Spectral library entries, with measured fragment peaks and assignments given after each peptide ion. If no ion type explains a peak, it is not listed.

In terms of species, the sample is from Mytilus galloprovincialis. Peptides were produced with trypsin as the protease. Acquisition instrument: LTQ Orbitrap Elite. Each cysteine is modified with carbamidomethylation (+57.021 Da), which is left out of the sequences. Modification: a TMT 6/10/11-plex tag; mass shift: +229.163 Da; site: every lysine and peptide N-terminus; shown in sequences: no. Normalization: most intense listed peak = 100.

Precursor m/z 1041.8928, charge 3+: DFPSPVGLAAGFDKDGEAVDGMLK
120.080 8 imm(F)
230.170 100 intact tag
254.149 8 internal PVG
345.196 85 b1
376.275 32 y1
464.270 43 a2
489.357 12 y2
492.266 44 b2
589.316 7 b3
648.352 16 a4
676.347 28 b4
677.421 51 y4
792.448 9 y5
929.480 12 b7
962.544 10 y7
1148.605 12 y9
1263.633 8 y10
Estimated confidence: very strong

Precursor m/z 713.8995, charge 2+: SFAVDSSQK
120.080 5 imm(F)
230.170 100 intact tag
289.207 14 a1
317.202 32 b1
376.275 23 y1
436.275 14 a2
464.270 28 b2
487.306 2 y2-NH3
504.333 11 y2
507.311 10 a3
535.306 43 b3
591.366 8 y3
606.376 5 a4
634.375 12 b4
678.397 29 y4
749.402 36 b5
775.409 2 y5-H2O
793.423 20 y5
818.415 2 b6-H2O
836.435 13 b6
892.493 7 y6
945.516 2 y7-H2O
963.529 7 y7
1426.787 16 precursor
Estimated confidence: very strong

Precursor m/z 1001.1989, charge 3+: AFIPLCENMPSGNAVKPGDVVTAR
120.080 6 imm(F)
133.042 11 imm(C(cam))
175.117 15 y1
183.148 11 internal IP-CO
211.142 8 internal IP
230.168 56 intact tag
262.083 4 internal CE-CO
270.106 5 internal PGD
273.210 17 a1
290.077 7 internal CE
301.205 51 b1
356.152 4 internal PSGN
369.174 5 internal PGDV
371.172 11 internal PLC
404.120 11 internal CEN
420.277 25 a2
427.190 4 internal PSGNA
446.268 3 y4
448.272 100 b2
500.213 9 internal PLCE
533.361 25 a3
545.336 45 y5
561.355 88 b3
614.255 10 internal PLCEN
627.360 3 internal KPGD
643.336 3 y6-NH3
658.406 5 b4
743.498 3 a5
771.491 27 b5
814.435 45 y8
931.517 6 b6
1060.561 8 b7
1171.687 13 y9
1174.605 12 b8
1270.761 7 y10
1341.794 4 y11
1512.853 4 y13
1599.880 5 y14
1679.910 8 y15-NH3
1696.942 54 y15
Estimated confidence: very strong

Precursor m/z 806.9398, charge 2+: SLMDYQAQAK
136.075 7 imm(Y)
230.169 100 intact tag
289.207 17 a1
317.201 43 b1
360.158 3 internal LMD
376.275 26 y1
402.290 15 a2
412.275 3 b2-H2O
430.285 25 b2
447.311 23 y2
533.331 5 a3
558.344 4 y3-NH3
561.325 12 b3
575.369 15 y3
646.407 16 y4
676.352 81 b4
757.441 3 y5-NH3
774.466 6 y5
811.421 10 a5
839.414 17 b5
937.528 6 y6
939.478 11 a6
967.473 24 b6
1038.507 12 b7
1052.553 4 y7
1138.574 3 a8
1166.570 6 b8
Estimated confidence: very strong